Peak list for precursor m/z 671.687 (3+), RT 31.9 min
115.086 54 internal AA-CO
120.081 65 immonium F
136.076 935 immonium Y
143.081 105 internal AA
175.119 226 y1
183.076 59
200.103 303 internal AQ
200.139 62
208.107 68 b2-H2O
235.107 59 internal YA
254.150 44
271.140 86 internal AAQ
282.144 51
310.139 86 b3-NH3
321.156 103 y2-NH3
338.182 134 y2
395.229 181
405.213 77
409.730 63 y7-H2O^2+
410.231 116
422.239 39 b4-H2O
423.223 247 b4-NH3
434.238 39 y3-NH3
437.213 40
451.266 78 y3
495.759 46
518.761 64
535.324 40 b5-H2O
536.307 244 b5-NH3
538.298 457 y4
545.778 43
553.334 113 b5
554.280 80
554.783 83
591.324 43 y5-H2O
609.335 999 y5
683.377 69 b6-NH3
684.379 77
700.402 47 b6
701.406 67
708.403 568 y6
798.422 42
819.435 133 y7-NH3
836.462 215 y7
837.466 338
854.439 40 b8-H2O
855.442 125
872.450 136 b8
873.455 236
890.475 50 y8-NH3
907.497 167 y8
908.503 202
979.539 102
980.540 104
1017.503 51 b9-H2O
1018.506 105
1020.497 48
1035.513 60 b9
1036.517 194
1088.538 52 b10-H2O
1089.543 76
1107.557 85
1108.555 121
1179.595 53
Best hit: QPTLLFN(+0.98)GYAAQVASLYR (strong)
Mods: deamidation on N7
Elemental formula: C93H141N23O27
Monoisotopic mass: 2012.0367 Da
Backbone bonds with an ion: 12 of 17
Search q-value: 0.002
Source protein: Protein-methionine-sulfoxide reductase catalytic subunit MsrP (msrP, P76342)
Observed mass: 2012.039 Da

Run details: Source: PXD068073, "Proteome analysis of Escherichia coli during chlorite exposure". The sample under study is from Escherichia coli. The proteins underwent trypsin digestion. Measurements were performed with Orbitrap Astral as the instrument.